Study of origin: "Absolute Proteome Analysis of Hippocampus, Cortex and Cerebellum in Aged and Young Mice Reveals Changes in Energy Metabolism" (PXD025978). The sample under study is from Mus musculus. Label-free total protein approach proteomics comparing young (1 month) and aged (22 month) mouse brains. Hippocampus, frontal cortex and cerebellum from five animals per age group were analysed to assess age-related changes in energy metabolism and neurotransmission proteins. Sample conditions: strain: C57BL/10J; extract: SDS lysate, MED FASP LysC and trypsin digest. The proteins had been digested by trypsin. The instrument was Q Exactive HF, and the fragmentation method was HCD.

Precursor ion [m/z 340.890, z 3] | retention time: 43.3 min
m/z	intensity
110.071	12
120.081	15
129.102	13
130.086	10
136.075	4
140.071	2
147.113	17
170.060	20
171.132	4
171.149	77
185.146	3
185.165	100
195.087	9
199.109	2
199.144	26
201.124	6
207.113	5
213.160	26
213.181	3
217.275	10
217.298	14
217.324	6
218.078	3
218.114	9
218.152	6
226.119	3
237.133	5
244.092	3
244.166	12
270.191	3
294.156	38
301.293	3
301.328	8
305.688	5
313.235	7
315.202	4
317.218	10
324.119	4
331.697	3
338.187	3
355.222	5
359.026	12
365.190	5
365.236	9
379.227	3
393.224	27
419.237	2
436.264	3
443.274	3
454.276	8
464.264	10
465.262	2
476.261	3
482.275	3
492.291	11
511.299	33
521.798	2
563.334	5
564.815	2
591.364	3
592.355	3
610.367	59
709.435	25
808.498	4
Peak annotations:
185.17 a2
171.15 int. VV-CO
610.37 y6
294.16 int. VGH
511.30 y5
393.22 int. VVGH
213.16 b2
199.14 int. VV
709.44 y7
147.11 y1
129.10 y1-H2O
110.07 Imm-H
130.09 y1-NH3
317.22 y3
195.09 int. GH
454.28 y4
218.15 y2
201.12 y2-NH3
355.22 y7^2
305.69 y6^2
365.19 int. GHVA
237.13 int. HV
808.50 y8
436.26 y4-H2O
Assignment: VIVVVGHVAK (99%)
Modifications: none | Molecular formula: C48H85N13O11 | Monoisotopic mass: 1019.6492 Da | Explained intensity: 70% | Cleavages seen: 8 of 9 | Source protein: TBC domain-containing protein kinase-like protein (Tbck, Q8BM85) | Position in protein: 844-853 | Precursor neutral mass: 1019.648 Da | Order not fixed by the main ion series: V1-I2